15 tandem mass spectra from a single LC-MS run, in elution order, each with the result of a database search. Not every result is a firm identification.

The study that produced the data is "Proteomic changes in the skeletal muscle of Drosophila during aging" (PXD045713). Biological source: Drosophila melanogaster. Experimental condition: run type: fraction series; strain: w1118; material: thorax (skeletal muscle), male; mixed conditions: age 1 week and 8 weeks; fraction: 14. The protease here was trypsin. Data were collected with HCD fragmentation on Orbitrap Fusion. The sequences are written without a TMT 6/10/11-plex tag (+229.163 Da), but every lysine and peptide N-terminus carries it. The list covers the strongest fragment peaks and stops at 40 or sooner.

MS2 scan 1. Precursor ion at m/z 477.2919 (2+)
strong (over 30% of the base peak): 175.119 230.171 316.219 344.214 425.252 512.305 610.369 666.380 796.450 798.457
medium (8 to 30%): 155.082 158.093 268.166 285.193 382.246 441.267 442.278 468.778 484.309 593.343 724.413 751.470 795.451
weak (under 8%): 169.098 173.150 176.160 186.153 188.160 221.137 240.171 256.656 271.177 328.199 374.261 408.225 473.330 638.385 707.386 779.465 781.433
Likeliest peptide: NPAPGLR
Conf.: 98%
Close rivals: none in contention
Chemical formula: C39[13C]4H73N12[15N]O11
Taxon: Drosophila melanogaster
Fragment annotation: 155.082 = PG internal, 158.093 = y1-NH3, 169.098 = PA internal, 175.119 = y1, 230.171 = intact tag, 268.166 = PGL internal, 271.177 = y2-NH3, 316.219 = a1, 328.199 = y3-NH3, 344.214 = b1, 425.252 = y4-NH3, 441.267 = b2, 442.278 = y4, 468.778 = precursor-NH3²⁺, 484.309 = a3, 512.305 = b3, 593.343 = y6-NH3, 610.369 = y6, 638.385 = a5, 666.380 = b5, 751.470 = a6, 779.465 = b6

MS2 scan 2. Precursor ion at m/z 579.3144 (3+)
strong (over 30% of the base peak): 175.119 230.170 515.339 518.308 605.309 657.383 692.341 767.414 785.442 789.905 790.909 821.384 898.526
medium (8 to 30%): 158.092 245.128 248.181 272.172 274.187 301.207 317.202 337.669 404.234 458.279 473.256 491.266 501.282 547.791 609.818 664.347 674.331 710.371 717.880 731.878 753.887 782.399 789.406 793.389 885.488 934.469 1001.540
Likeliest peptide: SSSNSELQRPFVR
Conf.: 99%
Close rivals: none in contention
Chemical formula: C71[13C]4H123N22[15N]O24
Taxon: Drosophila melanogaster
Fragment annotation: 158.092 = y1-NH3, 175.119 = y1, 230.170 = intact tag, 245.128 = PF internal, 274.187 = y2, 317.202 = b1, 404.234 = b2, 458.279 = y7²⁺, 473.256 = b3-H2O, 491.266 = b3, 501.282 = y4-NH3, 518.308 = y4, 605.309 = b4, 609.818 = b9²⁺, 657.383 = y5-NH3, 664.347 = a5, 674.331 = b5-H2O, 692.341 = b5, 710.371 = y12²⁺, 731.878 = b11²⁺, 785.442 = y6-NH3, 793.389 = a6, 821.384 = b6, 898.526 = y7-NH3, 934.469 = b7

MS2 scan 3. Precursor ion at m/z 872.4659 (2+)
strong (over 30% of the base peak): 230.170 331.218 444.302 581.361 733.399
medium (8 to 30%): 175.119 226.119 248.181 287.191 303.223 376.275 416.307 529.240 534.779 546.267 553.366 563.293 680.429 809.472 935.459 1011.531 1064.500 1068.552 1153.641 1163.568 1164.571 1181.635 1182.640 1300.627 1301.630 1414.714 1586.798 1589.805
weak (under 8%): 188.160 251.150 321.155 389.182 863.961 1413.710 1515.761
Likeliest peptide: TLHVESDGLPQYR
Conf.: 99%
Close rivals: none in contention
Chemical formula: C74[13C]4H123N20[15N]O24
Taxon: Drosophila melanogaster
Fragment annotation: 175.119 = y1, 226.119 = PQ internal, 230.170 = intact tag, 251.150 = LH internal, 303.223 = a1, 321.155 = y2-NH3, 331.218 = b1, 389.182 = PQY internal, 416.307 = a2, 444.302 = b2, 534.779 = b8²⁺, 546.267 = y4-NH3, 553.366 = a3, 563.293 = y4, 581.361 = b3, 680.429 = b4, 733.399 = y6, 809.472 = b5, 935.459 = y8, 1011.531 = b7, 1064.500 = y9, 1068.552 = b8, 1153.641 = a9, 1163.568 = y10, 1164.571 = y10 13C, 1181.635 = b9, 1182.640 = b9 13C, 1300.627 = y11, 1301.630 = y11 13C, 1413.710 = y12, 1414.714 = y12 13C

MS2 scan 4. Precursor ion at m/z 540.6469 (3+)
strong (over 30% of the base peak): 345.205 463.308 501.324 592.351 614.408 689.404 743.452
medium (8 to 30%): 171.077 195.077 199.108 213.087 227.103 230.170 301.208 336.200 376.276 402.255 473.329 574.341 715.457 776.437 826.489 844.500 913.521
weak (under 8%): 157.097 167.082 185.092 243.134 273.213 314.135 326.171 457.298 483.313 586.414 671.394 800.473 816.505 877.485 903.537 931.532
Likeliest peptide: ATVLETSPESK
Conf.: 99%
Close rivals: none in contention
Chemical formula: C65[13C]8H124N14[15N]2O24
Taxon: Drosophila melanogaster
Fragment annotation: 157.097 = SP-CO internal, 167.082 = SP-H2O internal, 185.092 = SP internal, 199.108 = PE-CO internal, 227.103 = PE internal, 230.170 = intact tag, 243.134 = LE internal, 273.213 = a1, 301.208 = b1, 314.135 = SPE internal, 336.200 = y4-H2O²⁺, 345.205 = y4²⁺, 376.276 = y1, 402.255 = b2, 463.308 = y2, 473.329 = a3, 483.313 = b3-H2O, 501.324 = b3, 574.341 = y3-H2O, 586.414 = a4, 592.351 = y3, 614.408 = b4, 671.394 = y4-H2O, 689.404 = y4, 715.457 = a5, 743.452 = b5, 776.437 = y5, 816.505 = a6, 826.489 = b6-H2O, 844.500 = b6, 877.485 = y6, 903.537 = a7, 913.521 = b7-H2O, 931.532 = b7

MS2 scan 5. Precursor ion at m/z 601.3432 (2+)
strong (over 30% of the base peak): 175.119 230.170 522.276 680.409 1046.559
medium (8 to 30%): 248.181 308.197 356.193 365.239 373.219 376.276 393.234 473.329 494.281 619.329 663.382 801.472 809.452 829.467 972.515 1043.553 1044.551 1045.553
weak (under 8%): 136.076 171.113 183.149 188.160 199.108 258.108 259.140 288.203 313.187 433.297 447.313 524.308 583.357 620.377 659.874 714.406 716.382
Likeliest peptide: YEPPIPTR
Conf.: 99%
Close rivals: none in contention
Chemical formula: C53[13C]4H89N12[15N]O15
Taxon: Drosophila melanogaster
Fragment annotation: 136.076 = imm(Y), 171.113 = PT-CO internal, 175.119 = y1, 199.108 = PT internal, 230.170 = intact tag, 259.140 = y2-NH3, 308.197 = PPI internal, 356.193 = y3-NH3, 365.239 = a1, 373.219 = y3, 393.234 = b1, 494.281 = a2, 522.276 = b2, 583.357 = y5, 619.329 = b3, 663.382 = y6-NH3, 680.409 = y6, 716.382 = b4, 801.472 = a5, 809.452 = y7, 829.467 = b5

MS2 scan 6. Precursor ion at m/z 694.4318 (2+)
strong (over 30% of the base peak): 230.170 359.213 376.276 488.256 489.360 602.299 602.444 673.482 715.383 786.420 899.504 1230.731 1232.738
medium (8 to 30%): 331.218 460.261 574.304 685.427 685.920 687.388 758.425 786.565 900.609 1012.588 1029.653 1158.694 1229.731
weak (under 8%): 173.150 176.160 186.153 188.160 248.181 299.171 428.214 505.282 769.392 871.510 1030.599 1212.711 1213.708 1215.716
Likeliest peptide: EENLAIIK
Conf.: 99%
Close rivals: none in contention
Chemical formula: C57[13C]8H112N12[15N]2O18
Taxon: Drosophila melanogaster
Fragment annotation: 230.170 = intact tag, 299.171 = NLA internal, 331.218 = a1, 359.213 = b1, 376.276 = y1, 428.214 = ENLA internal, 460.261 = a2, 488.256 = b2, 489.360 = y2, 574.304 = a3, 602.299 = b3, 602.444 = y3, 673.482 = y4, 685.427 = precursor-H2O²⁺, 685.920 = precursor-NH3²⁺, 687.388 = a4, 715.383 = b4, 758.425 = a5, 769.392 = b5-NH3, 786.420 = b5, 786.565 = y5, 871.510 = a6, 899.504 = b6, 900.609 = y6, 1012.588 = b7, 1029.653 = y7

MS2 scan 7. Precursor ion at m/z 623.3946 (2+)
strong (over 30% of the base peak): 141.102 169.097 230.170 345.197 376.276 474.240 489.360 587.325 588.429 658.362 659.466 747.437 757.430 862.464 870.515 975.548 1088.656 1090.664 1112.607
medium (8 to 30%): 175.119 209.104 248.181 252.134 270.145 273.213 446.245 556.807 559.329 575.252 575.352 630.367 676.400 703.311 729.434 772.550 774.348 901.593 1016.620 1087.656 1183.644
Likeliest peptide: DELAVLK
Conf.: 99%
Close rivals: none in contention
Chemical formula: C51[13C]8H102N10[15N]2O16
Taxon: Drosophila melanogaster
Fragment annotation: 230.170 = intact tag, 345.197 = b1, 376.276 = y1, 446.245 = a2, 474.240 = b2, 489.360 = y2, 559.329 = a3, 587.325 = b3, 588.429 = y3, 630.367 = a4, 658.362 = b4, 659.466 = y4, 729.434 = a5, 757.430 = b5, 772.550 = y5, 870.515 = b6, 901.593 = y6

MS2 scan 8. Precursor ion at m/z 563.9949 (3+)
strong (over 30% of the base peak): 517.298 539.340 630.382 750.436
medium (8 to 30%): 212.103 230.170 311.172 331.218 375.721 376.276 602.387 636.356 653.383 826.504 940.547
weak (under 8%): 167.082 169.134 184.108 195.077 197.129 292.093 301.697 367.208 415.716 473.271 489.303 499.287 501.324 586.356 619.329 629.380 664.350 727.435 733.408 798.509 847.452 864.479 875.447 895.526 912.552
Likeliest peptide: TWLPVNPNYK
Conf.: 99%
Close rivals: none in contention
Chemical formula: C75[13C]8H126N16[15N]2O19
Fragment annotation: 169.134 = PV-CO internal, 184.108 = NP-CO internal, 197.129 = PV internal, 212.103 = NP internal, 230.170 = intact tag, 311.172 = PVN internal, 331.218 = b1, 367.208 = y4-NH3²⁺, 375.721 = y4²⁺, 376.276 = y1, 489.303 = a2, 499.287 = b2-H2O, 517.298 = b2, 539.340 = y2, 602.387 = a3, 630.382 = b3, 636.356 = y3-NH3, 653.383 = y3, 727.435 = b4, 733.408 = y4-NH3, 750.436 = y4, 798.509 = a5, 826.504 = b5, 847.452 = y5-NH3, 864.479 = y5, 912.552 = a6, 940.547 = b6

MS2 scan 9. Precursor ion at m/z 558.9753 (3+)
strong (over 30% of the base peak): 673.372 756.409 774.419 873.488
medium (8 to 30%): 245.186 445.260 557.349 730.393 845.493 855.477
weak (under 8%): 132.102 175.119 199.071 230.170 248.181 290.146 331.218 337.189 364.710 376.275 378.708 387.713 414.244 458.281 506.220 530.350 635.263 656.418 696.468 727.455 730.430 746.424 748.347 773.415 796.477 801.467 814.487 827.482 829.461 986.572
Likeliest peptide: DIVVASLIETDDR
Conf.: 90%
Close rivals: none in contention
Chemical formula: C69[13C]4H124N17[15N]O26
Fragment annotation: 175.119 = y1, 230.170 = intact tag, 290.146 = y2, 458.281 = b2, 506.220 = y4, 557.349 = b3, 635.263 = y5, 656.418 = b4, 727.455 = b5, 748.347 = y6, 796.477 = b6-H2O, 814.487 = b6

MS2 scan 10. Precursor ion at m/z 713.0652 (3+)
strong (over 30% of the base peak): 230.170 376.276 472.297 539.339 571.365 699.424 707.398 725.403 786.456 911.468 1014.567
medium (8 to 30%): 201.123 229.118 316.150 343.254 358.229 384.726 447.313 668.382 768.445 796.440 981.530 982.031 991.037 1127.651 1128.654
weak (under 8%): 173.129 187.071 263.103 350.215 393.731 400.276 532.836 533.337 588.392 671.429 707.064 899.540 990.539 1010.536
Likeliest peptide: LEVQSLDLVDAGEYK
Conf.: 99%
Close rivals: none in contention
Chemical formula: C90[13C]8H159N19[15N]2O31
Taxon: Drosophila melanogaster
Fragment annotation: 173.129 = SL-CO internal, 187.071 = DA internal, 201.123 = SL internal, 229.118 = EV internal, 230.170 = intact tag, 316.150 = SLD internal, 343.254 = b1, 376.276 = y1, 472.297 = b2, 539.339 = y2, 571.365 = b3, 668.382 = y3, 671.429 = a4, 699.424 = b4, 707.064 = precursor-H2O³⁺, 725.403 = y4, 768.445 = b5-H2O, 786.456 = b5, 796.440 = y5, 899.540 = b6, 911.468 = y6, 1010.536 = y7, 1014.567 = b7, 1127.651 = b8, 1128.654 = b8 13C

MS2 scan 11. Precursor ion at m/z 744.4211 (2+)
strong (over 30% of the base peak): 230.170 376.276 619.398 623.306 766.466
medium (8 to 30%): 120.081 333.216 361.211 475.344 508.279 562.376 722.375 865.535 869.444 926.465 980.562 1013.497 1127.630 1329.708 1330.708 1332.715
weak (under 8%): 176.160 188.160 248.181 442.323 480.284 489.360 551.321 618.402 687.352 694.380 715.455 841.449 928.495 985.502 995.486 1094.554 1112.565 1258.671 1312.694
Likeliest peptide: MFDVFGSVK
Conf.: 99%
Close rivals: none in contention
Chemical formula: C64[13C]8H112N12[15N]2O17S
Taxon: Drosophila melanogaster
Fragment annotation: 120.081 = imm(F), 230.170 = intact tag, 333.216 = a1, 361.211 = b1, 376.276 = y1, 475.344 = y2, 480.284 = a2, 508.279 = b2, 562.376 = y3, 619.398 = y4, 623.306 = b3, 694.380 = a4, 722.375 = b4, 766.466 = y5, 841.449 = a5, 865.535 = y6, 869.444 = b5, 926.465 = b6, 980.562 = y7, 985.502 = a7, 995.486 = b7-H2O, 1013.497 = b7, 1094.554 = b8-H2O, 1112.565 = b8, 1127.630 = y8

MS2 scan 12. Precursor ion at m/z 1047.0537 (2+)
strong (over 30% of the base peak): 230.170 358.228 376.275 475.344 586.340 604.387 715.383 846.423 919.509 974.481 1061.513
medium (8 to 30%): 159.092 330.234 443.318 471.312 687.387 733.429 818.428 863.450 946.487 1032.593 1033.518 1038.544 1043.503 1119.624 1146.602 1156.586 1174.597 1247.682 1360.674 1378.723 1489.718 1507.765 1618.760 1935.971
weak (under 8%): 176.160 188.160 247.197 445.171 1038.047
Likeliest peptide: QLDEMQSIWEEVK
Conf.: 99%
Close rivals: none in contention
Chemical formula: C87[13C]8H151N19[15N]2O29S
Taxon: Drosophila melanogaster
Fragment annotation: 159.092 = imm(W), 230.170 = intact tag, 330.234 = a1, 358.228 = b1, 376.275 = y1, 443.318 = a2, 445.171 = WEE internal, 471.312 = b2, 475.344 = y2, 586.340 = b3, 604.387 = y3, 687.387 = a4, 715.383 = b4, 733.429 = y4, 818.428 = a5, 846.423 = b5, 919.509 = y5, 946.487 = a6, 974.481 = b6, 1032.593 = y6, 1033.518 = a7, 1038.047 = precursor-H2O²⁺, 1038.544 = precursor-NH3²⁺, 1043.503 = b7-H2O, 1061.513 = b7, 1119.624 = y7, 1146.602 = a8, 1156.586 = b8-H2O, 1174.597 = b8, 1247.682 = y8, 1360.674 = b9, 1378.723 = y9, 1489.718 = b10, 1507.765 = y10, 1618.760 = b11

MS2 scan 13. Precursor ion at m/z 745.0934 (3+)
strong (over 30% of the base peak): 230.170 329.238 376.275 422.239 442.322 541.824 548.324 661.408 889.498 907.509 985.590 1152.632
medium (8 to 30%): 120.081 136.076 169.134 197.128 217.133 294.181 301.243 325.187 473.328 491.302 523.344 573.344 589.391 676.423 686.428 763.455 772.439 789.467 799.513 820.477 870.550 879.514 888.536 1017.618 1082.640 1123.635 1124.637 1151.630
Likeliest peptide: VIFSSGSPFPPVQIGDK
Conf.: 99%
Close rivals: none in contention
Chemical formula: C99[13C]8H167N21[15N]2O28
Taxon: Drosophila melanogaster
Fragment annotation: 120.081 = imm(F), 169.134 = PV-CO internal, 197.128 = PV internal, 230.170 = intact tag, 294.181 = PPV internal, 301.243 = a1, 325.187 = PVQ internal, 329.238 = b1, 376.275 = y1, 422.239 = PPVQ internal, 442.322 = b2, 491.302 = y2, 541.824 = y8²⁺, 548.324 = y3, 589.391 = b3, 661.408 = y4, 676.423 = b4, 763.455 = b5, 772.439 = y5-NH3, 789.467 = y5, 820.477 = b6, 879.514 = a7, 888.536 = y6, 889.498 = b7-H2O, 907.509 = b7, 985.590 = y7, 1082.640 = y8, 1123.635 = a9, 1124.637 = a9 13C, 1151.630 = b9, 1152.632 = b9 13C

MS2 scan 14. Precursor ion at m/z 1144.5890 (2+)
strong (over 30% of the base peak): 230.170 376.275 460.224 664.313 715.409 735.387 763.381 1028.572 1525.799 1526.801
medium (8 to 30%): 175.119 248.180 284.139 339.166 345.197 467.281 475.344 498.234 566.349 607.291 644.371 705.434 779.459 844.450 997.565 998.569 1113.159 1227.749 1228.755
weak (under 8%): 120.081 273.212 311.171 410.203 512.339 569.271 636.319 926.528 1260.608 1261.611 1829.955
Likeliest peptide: DDFGVPWVDAIEAPTSIAR
Conf.: 99%
Close rivals: none in contention
Chemical formula: C101[13C]4H159N24[15N]O32
Fragment annotation: 120.081 = imm(F), 175.119 = y1, 230.170 = intact tag, 284.139 = PW internal, 345.197 = b1, 460.224 = b2, 498.234 = PWVD internal, 569.271 = PWVDA internal, 607.291 = b3, 636.319 = a4, 644.371 = y6, 664.313 = b4, 715.409 = y7, 735.387 = a5, 763.381 = b5, 844.450 = y8, 1028.572 = y10, 1260.608 = b9, 1261.611 = b9 13C, 1525.799 = y14, 1526.801 = y14 13C

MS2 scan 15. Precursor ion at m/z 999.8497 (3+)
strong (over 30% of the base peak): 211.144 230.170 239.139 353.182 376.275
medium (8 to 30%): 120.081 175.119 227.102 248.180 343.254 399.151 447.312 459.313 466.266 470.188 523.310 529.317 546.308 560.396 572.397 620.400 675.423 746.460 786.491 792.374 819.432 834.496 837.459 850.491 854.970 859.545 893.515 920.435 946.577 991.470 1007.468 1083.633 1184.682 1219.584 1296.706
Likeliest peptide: STQM(ox)DQAIDTLDQNDLIDVLM(ox)K
Conf.: 60%
Close rivals: another sequence or form (40%)
Fragment annotation: 230.170 = intact tag, 376.275 = y1, 459.313 = y2-CH4SO, 523.310 = y2, 546.308 = b3, 572.397 = y3-CH4SO, 786.491 = y5-CH4SO, 850.491 = y5, 1007.468 = b7